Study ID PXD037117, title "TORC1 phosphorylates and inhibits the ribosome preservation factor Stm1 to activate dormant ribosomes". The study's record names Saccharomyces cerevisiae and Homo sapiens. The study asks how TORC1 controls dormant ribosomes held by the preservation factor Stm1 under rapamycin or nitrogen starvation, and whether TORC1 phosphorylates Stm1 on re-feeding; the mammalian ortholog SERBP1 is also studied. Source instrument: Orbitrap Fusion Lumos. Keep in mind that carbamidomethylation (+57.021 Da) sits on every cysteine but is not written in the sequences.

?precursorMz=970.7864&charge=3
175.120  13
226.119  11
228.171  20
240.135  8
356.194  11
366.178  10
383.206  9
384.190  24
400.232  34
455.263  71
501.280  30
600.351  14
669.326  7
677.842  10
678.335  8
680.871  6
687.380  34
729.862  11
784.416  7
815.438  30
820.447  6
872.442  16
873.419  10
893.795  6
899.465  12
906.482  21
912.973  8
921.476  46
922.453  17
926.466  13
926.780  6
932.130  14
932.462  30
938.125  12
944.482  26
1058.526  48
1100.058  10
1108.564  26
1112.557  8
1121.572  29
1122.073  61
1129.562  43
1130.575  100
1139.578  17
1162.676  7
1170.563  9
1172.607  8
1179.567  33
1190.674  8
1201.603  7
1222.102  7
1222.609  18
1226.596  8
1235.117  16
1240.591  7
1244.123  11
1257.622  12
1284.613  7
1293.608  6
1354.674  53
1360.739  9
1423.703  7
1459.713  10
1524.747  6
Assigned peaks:
mz,ion
175.120,y1
400.232,y3
501.280,y4
600.351,y5
687.380,y6
815.438,y7
944.482,y8
1058.526,y9
1129.562,y10
1257.622,y11
1354.674,y12
677.842,y12^2+
1179.567,y21^2+
228.171,b2
383.206,y3-NH3
926.466,y8-H2O
1240.591,y11-NH3
669.326,y12-NH3^2+
1423.703,y13-H3PO4
1524.747,y14-H3PO4
1130.575,y21-H3PO4^2+
1170.563,y21-H2O^2+
455.263,b5-H3PO4
1190.674,b12-H3PO4
729.862,b14-H3PO4^2+
938.125,precursor-H3PO4^3+
226.119,int(PQ)
678.335,y12^2+ M+1
Likeliest peptide: VKSGT[+79.9663]PPRQGSITS[+79.9663]PQANEQSVTPQR 0.55; else VKS[+79.9663]GTPPRQGSITS[+79.9663]PQANEQSVTPQR 0.35
The peaks do not settle the modification site.